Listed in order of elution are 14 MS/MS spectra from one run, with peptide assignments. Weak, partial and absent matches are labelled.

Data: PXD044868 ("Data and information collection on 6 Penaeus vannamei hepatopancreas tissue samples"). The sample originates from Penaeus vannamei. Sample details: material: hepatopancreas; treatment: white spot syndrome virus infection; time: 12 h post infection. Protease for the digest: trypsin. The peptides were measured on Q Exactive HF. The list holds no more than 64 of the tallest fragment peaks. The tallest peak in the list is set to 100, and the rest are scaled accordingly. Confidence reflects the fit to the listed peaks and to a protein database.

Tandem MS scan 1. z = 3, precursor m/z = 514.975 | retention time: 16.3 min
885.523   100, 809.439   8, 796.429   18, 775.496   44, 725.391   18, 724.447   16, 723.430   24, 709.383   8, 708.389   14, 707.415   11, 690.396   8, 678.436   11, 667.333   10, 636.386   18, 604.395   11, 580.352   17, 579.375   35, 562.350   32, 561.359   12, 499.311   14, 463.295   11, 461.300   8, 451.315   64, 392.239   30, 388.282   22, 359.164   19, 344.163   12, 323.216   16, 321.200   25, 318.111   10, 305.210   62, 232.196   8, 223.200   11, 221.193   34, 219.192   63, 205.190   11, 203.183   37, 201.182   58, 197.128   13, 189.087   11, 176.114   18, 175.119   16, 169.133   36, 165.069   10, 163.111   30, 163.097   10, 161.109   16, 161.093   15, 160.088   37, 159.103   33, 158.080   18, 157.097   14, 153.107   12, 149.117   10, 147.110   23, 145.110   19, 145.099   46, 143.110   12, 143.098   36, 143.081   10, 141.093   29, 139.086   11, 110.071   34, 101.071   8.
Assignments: 451.315 -> y1 +K(+304.21); 579.375 -> y2 +Q; 678.436 -> y3 +V; 775.496 -> y4 +P; 604.395 -> y5(2+) +K(+304.21); 189.087 -> b2 +ST; 561.359 -> y2-18; 562.350 -> y2-17; 318.111 -> b3-18; 161.093 -> a2; 101.071 -> imm Q; 305.210 -> whole tag
Assignment: STM(+15.99)K(+304.21)PVQK(+304.21) (0.99)

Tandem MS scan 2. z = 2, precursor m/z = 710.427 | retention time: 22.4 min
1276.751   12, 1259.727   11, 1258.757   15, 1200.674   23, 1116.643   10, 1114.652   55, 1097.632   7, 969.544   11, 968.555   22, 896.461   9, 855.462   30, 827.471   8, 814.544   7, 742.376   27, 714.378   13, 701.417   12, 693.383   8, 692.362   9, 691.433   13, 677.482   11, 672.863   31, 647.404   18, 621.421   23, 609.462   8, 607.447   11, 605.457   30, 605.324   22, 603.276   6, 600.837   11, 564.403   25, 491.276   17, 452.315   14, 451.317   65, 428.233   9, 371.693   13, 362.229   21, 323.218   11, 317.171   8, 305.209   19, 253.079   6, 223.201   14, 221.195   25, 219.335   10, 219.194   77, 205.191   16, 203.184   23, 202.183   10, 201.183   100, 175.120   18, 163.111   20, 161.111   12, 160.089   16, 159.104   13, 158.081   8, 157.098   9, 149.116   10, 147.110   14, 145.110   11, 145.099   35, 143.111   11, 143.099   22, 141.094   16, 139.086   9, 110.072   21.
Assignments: 451.317 -> y1 +K(+304.21); 564.403 -> y2 +I; 677.482 -> y3 +L; 814.544 -> y4 +H; 362.229 -> b1 +(+304.21)-G; 491.276 -> b2 +E; 605.324 -> b3 +N; 742.376 -> b4 +H; 371.693 -> b4(2+); 855.462 -> b5 +L; 428.233 -> b5(2+); 968.555 -> b6 +I; 714.378 -> a4; 827.471 -> a5; 701.417 -> precursor-17(2+); 110.072 -> imm H
Assignment: (+304.21)-GENHLIK(+304.21) as its M+1 isotope (0.99)

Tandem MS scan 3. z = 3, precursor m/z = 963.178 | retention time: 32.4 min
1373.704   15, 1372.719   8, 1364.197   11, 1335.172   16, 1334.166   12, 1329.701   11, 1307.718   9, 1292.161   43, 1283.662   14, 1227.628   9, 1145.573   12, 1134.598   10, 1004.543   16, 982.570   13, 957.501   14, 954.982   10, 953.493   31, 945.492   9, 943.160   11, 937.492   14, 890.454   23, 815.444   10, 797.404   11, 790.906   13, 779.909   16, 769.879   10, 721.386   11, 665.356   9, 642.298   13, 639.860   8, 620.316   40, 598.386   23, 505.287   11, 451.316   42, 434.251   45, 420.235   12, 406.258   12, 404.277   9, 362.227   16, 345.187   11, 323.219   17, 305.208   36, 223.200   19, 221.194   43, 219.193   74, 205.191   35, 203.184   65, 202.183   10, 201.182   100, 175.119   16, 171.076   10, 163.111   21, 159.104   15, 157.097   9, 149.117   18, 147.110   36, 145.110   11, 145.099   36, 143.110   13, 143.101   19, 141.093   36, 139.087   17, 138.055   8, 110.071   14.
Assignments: 451.316 -> y1 +K(+304.21); 598.386 -> y2 +F; 982.570 -> y5 +QQQ; 1329.701 -> y8 +PLD(+21.98); 665.356 -> y8(2+); 1134.598 -> y14(2+); 1227.628 -> y16(2+) +AD; 434.251 -> b1 +(+304.21)-E; 505.287 -> b2 +A; 620.316 -> b3 +D; 779.909 -> b9(2+); 953.493 -> b12(2+) +PLD(+21.98); 1145.573 -> b15(2+) +QQQ; 406.258 -> a1; 957.501 -> precursor-17(3+)
Assignment: (+304.21)-EADK(+304.21)YTGGQPLDQQQFK(+304.21) + a sodium ion in place of a proton (+21.982 Da) (site open) (0.40)

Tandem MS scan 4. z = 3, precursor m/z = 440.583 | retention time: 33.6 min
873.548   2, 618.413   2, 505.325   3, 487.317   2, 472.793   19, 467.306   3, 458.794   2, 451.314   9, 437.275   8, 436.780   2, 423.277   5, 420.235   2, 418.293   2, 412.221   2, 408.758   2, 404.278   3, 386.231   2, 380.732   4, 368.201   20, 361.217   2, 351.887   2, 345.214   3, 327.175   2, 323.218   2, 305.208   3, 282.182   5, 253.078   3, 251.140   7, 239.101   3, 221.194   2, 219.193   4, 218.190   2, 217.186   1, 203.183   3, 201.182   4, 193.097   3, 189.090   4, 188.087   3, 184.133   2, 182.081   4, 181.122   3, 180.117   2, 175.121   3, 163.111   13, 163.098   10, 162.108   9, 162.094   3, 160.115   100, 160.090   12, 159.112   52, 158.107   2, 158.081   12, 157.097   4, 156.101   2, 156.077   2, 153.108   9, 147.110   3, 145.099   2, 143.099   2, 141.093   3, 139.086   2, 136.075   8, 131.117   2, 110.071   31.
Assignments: 182.081 -> y1 +Y; 239.101 -> y2 +G; 418.293 -> b1 +(+304.21)-I; 345.214 -> b3(2+) +RD; 380.732 -> b4(2+) +A; 873.548 -> b5 +I; 437.275 -> b5(2+); 472.793 -> b6(2+) +A; 110.071 -> imm H; 136.075 -> imm Y; 305.208 -> whole tag
Assignment: (+304.21)-IRDAIAHGY (0.85)

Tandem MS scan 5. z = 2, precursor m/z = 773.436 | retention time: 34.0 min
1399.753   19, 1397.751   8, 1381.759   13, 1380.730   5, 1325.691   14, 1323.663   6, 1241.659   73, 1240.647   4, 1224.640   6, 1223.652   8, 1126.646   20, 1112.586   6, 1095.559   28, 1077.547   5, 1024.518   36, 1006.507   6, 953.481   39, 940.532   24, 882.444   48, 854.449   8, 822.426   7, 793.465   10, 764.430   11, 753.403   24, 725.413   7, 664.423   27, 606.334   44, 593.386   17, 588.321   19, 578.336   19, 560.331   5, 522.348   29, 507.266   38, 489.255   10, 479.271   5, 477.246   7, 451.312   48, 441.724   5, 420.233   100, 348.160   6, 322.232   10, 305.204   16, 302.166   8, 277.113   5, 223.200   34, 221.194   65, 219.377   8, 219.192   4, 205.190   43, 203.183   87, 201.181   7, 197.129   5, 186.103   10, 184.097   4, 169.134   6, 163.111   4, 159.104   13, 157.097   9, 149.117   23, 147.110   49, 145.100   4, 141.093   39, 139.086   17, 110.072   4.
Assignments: 451.312 -> y1 +K(+304.21); 522.348 -> y2 +A; 593.386 -> y3 +A; 664.423 -> y4 +A; 793.465 -> y5 +E; 940.532 -> y6 +F; 1126.646 -> y8 +SV; 420.233 -> b1 +(+304.21)-D; 507.266 -> b2 +S; 606.334 -> b3 +V; 753.403 -> b4 +F; 882.444 -> b5 +E; 953.481 -> b6 +A; 1024.518 -> b7 +A; 1095.559 -> b8 +A; 489.255 -> b2-18; 588.321 -> b3-18; 1006.507 -> b7-18; 1077.547 -> b8-18; 479.271 -> a2; 578.336 -> a3; 854.449 -> a5; 764.430 -> precursor-18(2+); 277.113 -> int(FE)
Assignment: (+304.21)-DSVFEAAAK(+304.21) (0.99)

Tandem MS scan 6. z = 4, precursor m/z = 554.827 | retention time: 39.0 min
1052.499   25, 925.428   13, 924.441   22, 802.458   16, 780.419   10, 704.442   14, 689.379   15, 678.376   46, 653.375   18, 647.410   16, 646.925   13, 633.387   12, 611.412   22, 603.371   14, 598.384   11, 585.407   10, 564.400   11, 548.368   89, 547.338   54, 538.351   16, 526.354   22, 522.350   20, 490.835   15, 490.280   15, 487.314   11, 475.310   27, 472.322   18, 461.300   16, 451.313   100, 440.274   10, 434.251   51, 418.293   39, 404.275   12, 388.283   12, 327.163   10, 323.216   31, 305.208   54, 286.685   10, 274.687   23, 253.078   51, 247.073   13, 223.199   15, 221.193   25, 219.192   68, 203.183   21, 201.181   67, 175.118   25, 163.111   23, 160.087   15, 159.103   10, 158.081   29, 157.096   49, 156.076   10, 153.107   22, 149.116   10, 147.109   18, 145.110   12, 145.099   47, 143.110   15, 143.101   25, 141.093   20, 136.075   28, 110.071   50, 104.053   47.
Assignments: 451.313 -> y1 +K(+304.21); 548.368 -> y2 +P; 274.687 -> y2(2+); 490.835 -> y3(2+) +K(+304.21); 526.354 -> y4(2+) +A; 611.412 -> y6(2+) +GL; 646.925 -> y7(2+) +A; 704.442 -> y8(2+) +D; 434.251 -> b1 +(+304.21)-E; 547.338 -> b2 +L; 678.376 -> b3 +M; 924.441 -> b5 +MD; 1052.499 -> b7 +AG; 104.053 -> imm M; 305.208 -> whole tag
Assignment: (+304.21)-ELMMDAGLAK(+304.21)PK(+304.21) (0.99)

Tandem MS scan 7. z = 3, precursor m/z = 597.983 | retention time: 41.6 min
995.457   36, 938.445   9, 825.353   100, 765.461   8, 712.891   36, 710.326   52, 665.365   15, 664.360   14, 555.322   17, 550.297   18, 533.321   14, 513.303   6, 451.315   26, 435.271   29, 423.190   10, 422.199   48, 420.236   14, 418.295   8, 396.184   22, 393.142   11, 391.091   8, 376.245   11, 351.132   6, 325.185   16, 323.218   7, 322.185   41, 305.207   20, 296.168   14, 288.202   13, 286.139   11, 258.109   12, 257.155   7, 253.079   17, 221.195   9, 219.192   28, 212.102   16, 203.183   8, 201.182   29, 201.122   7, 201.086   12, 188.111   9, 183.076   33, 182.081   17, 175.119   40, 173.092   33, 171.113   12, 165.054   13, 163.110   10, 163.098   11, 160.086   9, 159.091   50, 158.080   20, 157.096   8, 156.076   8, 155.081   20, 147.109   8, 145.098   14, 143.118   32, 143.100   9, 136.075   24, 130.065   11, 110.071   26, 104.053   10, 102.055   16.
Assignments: 182.081 -> y1 +Y; 555.322 -> b4(2+); 712.891 -> b7(2+) +LSD; 102.055 -> imm E; 136.075 -> imm Y; 159.091 -> imm W
Assignment: (+304.21)-K(+304.21)EENLSDWY (0.55)

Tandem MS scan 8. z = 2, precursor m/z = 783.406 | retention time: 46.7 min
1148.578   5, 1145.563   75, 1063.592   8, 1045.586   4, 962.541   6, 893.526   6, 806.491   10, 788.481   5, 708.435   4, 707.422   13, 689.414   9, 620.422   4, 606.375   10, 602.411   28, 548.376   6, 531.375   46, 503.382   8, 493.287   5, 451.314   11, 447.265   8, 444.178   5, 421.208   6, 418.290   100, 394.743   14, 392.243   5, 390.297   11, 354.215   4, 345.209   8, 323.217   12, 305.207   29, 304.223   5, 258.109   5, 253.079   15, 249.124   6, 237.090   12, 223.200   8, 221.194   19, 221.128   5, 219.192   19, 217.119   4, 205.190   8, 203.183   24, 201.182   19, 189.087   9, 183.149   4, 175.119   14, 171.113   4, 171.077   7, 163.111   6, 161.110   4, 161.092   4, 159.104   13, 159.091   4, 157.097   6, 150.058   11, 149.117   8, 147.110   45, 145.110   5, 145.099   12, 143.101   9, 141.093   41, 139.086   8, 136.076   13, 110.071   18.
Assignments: 150.058 -> y1 +M; 237.090 -> y2 +S; 392.243 -> b1 +(+304.21)-S; 493.287 -> b2 +T; 606.375 -> b3 +I; 707.422 -> b4 +T; 806.491 -> b5 +V; 893.526 -> b6 +S; 689.414 -> b4-18; 788.481 -> b5-18; 962.541 -> b7-18; 1063.592 -> b8-18
Assignment: (+304.21)-STITVSSTFTSM (0.90)

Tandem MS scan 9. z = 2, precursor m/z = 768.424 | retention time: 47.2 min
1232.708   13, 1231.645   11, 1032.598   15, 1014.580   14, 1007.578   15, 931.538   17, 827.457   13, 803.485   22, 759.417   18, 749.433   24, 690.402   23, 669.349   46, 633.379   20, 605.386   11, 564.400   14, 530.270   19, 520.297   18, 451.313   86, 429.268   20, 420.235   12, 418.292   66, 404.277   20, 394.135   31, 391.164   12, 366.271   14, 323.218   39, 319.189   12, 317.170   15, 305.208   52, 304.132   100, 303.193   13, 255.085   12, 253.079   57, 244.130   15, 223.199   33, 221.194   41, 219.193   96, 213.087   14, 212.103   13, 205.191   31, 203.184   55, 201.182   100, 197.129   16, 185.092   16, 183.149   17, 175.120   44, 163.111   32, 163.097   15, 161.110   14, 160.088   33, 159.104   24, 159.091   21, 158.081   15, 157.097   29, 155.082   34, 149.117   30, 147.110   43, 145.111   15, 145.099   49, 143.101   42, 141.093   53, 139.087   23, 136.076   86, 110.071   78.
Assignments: 304.132 -> y3 +PGM; 391.164 -> y4 +S; 520.297 -> b2 +(+304.21)-TN; 633.379 -> b3 +I; 690.402 -> b4 +G; 803.485 -> b5 +L; 931.538 -> b6 +Q; 1032.598 -> b7 +T; 1232.708 -> b9 +LS; 1014.580 -> b7-18; 605.386 -> a3; 759.417 -> precursor-18(2+); 305.208 -> whole tag
Assignment: (+304.21)-TNIGLQTLSPGM (0.90)

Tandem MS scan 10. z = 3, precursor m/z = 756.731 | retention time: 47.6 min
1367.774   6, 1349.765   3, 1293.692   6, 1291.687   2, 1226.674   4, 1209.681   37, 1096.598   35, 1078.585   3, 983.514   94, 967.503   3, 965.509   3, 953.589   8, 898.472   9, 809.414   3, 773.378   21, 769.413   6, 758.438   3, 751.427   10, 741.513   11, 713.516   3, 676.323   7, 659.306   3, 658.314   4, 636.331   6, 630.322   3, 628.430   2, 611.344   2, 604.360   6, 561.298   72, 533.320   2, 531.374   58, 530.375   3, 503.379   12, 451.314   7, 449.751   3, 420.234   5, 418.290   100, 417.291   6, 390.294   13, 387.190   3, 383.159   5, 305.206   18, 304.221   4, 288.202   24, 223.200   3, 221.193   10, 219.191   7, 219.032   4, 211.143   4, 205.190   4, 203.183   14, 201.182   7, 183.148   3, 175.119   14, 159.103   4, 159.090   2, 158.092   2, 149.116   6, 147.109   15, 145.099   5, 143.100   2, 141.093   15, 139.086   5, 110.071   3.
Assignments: 451.314 -> y1 +K(+304.21); 611.344 -> y2 +C(+57.02); 769.413 -> y4 +GT; 420.234 -> b1 +(+304.21)-N(+0.98); 533.320 -> b2 +L; 604.360 -> b3 +A; 751.427 -> b4 +F; 967.503 -> b6-18
Assignment: (+304.21)-N(+0.98)LAFFSTNAVEGTC(+57.02)K(+304.21) (0.80)

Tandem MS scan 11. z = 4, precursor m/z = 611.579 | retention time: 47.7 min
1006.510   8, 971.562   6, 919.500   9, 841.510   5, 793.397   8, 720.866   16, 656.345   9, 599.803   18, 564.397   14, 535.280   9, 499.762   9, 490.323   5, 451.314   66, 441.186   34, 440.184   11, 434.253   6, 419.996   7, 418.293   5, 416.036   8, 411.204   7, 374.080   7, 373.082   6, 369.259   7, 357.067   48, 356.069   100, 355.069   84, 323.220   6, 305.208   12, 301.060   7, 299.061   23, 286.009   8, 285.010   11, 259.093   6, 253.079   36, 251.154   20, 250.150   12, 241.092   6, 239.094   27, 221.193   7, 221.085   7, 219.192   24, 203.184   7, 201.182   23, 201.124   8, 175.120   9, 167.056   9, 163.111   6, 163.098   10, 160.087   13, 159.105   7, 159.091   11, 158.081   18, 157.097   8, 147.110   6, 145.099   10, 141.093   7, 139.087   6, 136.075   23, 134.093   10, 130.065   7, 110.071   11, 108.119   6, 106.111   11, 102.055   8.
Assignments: 451.314 -> y1 +K(+304.21); 564.397 -> y2 +L; 418.293 -> b1 +(+304.21)-L; 499.762 -> b6(2+); 535.280 -> b7(2+) +A; 599.803 -> b8(2+) +E; 656.345 -> b9(2+) +L; 720.866 -> b10(2+) +E; 793.397 -> b11-18(2+); 102.055 -> imm E; 110.071 -> imm H; 136.075 -> imm Y
Assignment: (+304.21)-LDEAHQAELEYEFLK(+304.21) (0.99)

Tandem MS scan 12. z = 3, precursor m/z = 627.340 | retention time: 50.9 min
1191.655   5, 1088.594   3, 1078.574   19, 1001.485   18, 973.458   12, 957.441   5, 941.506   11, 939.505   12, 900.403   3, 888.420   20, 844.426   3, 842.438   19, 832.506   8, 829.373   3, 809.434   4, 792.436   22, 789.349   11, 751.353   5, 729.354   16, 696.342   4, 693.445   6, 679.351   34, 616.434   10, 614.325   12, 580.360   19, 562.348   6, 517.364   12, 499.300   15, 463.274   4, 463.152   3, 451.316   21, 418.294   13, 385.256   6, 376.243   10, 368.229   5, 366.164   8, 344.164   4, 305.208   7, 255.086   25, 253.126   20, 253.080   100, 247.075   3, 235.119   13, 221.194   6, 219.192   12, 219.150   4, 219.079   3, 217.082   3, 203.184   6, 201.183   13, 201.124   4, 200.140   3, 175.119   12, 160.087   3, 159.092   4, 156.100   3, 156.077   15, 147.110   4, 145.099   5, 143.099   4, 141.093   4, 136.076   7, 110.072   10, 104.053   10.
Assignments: 175.119 -> y1 +R; 385.256 -> y3 +PI; 499.300 -> y4 +N; 614.325 -> y5 +D; 729.354 -> y6 +D; 842.438 -> y7 +L; 941.506 -> y8 +V; 376.243 -> b1 +(+304.21)-A; 463.274 -> b2 +S; 679.351 -> b4 +TD; 792.436 -> b5 +L; 939.505 -> b6 +F; 368.229 -> y3-17
Assignment: (+304.21)-ASTDLFVLDDNPIR (0.99)

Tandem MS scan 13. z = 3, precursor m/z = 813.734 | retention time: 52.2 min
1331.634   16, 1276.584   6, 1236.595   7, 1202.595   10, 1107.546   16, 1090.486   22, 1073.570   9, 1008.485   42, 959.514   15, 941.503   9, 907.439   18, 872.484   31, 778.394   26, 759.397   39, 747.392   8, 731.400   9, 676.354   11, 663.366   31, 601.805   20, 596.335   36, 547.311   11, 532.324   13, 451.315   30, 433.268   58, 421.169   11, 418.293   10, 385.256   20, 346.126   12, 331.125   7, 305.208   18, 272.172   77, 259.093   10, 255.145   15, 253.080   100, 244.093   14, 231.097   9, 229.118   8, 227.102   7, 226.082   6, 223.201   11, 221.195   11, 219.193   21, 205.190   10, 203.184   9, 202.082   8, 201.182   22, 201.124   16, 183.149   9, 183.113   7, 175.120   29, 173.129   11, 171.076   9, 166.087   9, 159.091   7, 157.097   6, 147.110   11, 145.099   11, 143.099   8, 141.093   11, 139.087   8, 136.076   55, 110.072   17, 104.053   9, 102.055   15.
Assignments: 175.120 -> y1 +R; 272.172 -> y2 +P; 385.256 -> y3 +I; 532.324 -> y4 +F; 663.366 -> y5 +M; 778.394 -> y6 +D; 907.439 -> y7 +E; 1008.485 -> y8 +T; 1107.546 -> y9 +V; 1236.595 -> y10 +E; 433.268 -> b1 +(+304.21)-Q; 596.335 -> b2 +Y; 759.397 -> b3 +Y; 872.484 -> b4 +L; 959.514 -> b5 +S; 1073.570 -> b6 +N; 1202.595 -> b7 +E; 1331.634 -> b8 +E; 255.145 -> y2-17; 941.503 -> b5-18; 731.400 -> a3; 173.129 -> int(LS-28); 183.113 -> int(LS-18); 201.124 -> int(LS); 202.082 -> int(SN); 226.082 -> int(NE-18); 229.118 -> int(EV); 231.097 -> int(TE); 244.093 -> int(NE); 259.093 -> int(EE); 331.125 -> int(SNE); 346.126 -> int(TED); 102.055 -> imm E; 104.053 -> imm M; 136.076 -> imm Y
Assignment: (+304.21)-QYYLSNEEVTEDMFIPR as its M+1 isotope (0.99)

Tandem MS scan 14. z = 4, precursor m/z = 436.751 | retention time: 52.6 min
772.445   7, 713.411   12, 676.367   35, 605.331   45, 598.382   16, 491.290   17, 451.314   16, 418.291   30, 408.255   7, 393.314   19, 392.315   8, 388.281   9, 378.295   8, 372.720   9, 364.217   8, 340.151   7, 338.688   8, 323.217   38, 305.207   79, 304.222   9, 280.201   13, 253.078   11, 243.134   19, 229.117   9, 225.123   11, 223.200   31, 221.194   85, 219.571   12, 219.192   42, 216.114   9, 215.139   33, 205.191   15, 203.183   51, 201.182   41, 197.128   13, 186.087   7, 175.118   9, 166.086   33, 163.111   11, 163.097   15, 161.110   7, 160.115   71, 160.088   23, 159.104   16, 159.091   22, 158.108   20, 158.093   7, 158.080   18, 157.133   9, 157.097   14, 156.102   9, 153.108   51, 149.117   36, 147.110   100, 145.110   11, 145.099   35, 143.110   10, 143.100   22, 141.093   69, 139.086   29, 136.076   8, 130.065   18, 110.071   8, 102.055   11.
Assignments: 166.086 -> y1 +F; 598.382 -> y2 +K(+304.21); 713.411 -> y3 +D; 491.290 -> b1 +(+304.21)-W; 605.331 -> b2 +N; 676.367 -> b3 +A; 102.055 -> imm E; 159.091 -> imm W
Assignment: (+304.21)-WNAIELDK(+304.21)F (0.80)